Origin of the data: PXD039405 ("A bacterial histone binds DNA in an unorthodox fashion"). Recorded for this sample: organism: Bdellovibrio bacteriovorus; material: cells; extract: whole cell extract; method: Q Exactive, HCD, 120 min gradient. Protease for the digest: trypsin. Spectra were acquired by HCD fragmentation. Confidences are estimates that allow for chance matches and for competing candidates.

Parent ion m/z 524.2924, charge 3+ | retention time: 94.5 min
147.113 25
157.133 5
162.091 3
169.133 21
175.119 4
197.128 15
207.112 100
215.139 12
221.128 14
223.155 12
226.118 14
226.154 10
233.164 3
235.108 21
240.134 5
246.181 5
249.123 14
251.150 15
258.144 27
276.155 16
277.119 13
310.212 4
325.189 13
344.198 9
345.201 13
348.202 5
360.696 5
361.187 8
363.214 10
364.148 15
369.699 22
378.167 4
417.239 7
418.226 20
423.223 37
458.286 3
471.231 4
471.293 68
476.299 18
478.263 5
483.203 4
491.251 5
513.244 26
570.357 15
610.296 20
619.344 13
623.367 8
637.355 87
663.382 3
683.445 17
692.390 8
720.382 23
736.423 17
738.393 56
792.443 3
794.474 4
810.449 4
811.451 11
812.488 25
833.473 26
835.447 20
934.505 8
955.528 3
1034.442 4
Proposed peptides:
1) KPHLFDPVLTFEK	99%
Modifications: none
Molecular formula: C76H115N17O19
Calculated mass: 1569.8555 Da
Precursor error: -0.1 ppm
Backbone bonds with an ion: 10 of 12
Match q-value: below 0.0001
Order not shown by the fragments: K1-P2, L9-T10
Peaks accounted for: 147.113: y1 | 169.133: internal PV-CO | 197.128: internal PV | 215.139: internal LT | 221.128: internal TF-CO | 223.155: internal HL-CO | 226.154: b2 | 249.123: internal TF | 251.150: internal HL | 258.144: y2-H2O | 276.155: y2 | 277.119: internal FE | 310.212: internal PVL | 345.201: b3-H2O | 348.202: internal PHL | 360.696: b6-H2O(2+) | 361.187: b6-NH3(2+) | 363.214: b3 | 369.699: b6(2+) | 378.167: internal TFE | 417.239: y7(2+) | 418.226: b7(2+) | 423.223: y3 | 458.286: b4-H2O | 476.299: b4 | 491.251: internal LTFE | 513.244: internal HLFD | 610.296: internal PHLFD | 619.344: y5-H2O | 623.367: b5 | 637.355: y5 | 720.382: b6-H2O | 736.423: y6 | 738.393: b6 | 833.473: y7 | 835.447: b7 | 934.505: b8